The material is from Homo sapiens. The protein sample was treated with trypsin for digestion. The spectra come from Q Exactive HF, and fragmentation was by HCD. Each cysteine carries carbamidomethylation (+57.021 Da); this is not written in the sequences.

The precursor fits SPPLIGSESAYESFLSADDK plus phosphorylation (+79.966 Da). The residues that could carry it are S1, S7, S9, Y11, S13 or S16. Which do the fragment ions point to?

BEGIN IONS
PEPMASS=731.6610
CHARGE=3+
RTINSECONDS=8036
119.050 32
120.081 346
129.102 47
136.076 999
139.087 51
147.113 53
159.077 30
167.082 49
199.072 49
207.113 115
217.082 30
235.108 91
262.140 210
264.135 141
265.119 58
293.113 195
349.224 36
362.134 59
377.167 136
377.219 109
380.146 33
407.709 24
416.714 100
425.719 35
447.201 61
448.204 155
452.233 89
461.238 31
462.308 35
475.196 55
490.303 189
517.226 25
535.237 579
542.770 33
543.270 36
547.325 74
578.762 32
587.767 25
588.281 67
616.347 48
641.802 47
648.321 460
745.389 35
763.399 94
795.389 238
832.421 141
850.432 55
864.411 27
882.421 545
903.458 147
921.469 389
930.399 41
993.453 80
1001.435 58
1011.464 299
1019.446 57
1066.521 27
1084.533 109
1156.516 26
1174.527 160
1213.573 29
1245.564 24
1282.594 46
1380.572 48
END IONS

The peptide is S[+79.9663]PPLIGSESAYESFLSADDK, with the modification on S1. A fit to b4 at 475.196 and b5 at 588.281 is obtained with S1 and not with S7. A modification at S1 accounts for b4 at 475.196 and b5 at 588.281, whereas one at S9 does not. The ions b5 at 588.281, b10 at 1019.446 and y10 at 1174.527 fit S1 and not Y11.

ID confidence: firm
Marked peaks: 136.08 (Y immonium), 535.24 (y5), 882.42 (y8), 648.32 (y6), 921.47 (b10-H3PO4), 120.08 (F immonium), 1011.46 (y9), 795.39 (y7), 262.14 (y2), 293.11 (internal YE), 490.30 (b5-H3PO4), 1174.53 (y10), 448.20 (y4), 264.14 (b3-H3PO4), 377.17 (y3), 207.11 (internal AY-CO), 1084.53 (b11-H3PO4), 377.22 (b4-H3PO4), 763.40 (b8-H3PO4), 235.11 (internal AY), 993.45 (y9-H2O), 547.33 (b6-H3PO4), 588.28 (b5), 447.20 (a4), 362.13 (internal YES-H2O), 1001.44 (b10-H2O), 265.12 (internal YE-CO), 1019.45 (b10), 850.43 (b9-H3PO4), 475.20 (b4), 147.11 (y1), 167.08 (b2-H3PO4), 199.07 (internal SE-H2O), 1380.57 (b13-H2O), 129.10 (y1-H2O), 930.40 (b9-H2O), 380.15 (internal YES), 578.76 (y10-H2O++), 217.08 (internal SE), 159.08 (internal SA), 1213.57 (b12-H3PO4), 864.41 (y8-H2O), 1156.52 (y10-H2O), 587.77 (y10++), 517.23 (y5-H2O), 1245.56 (y11)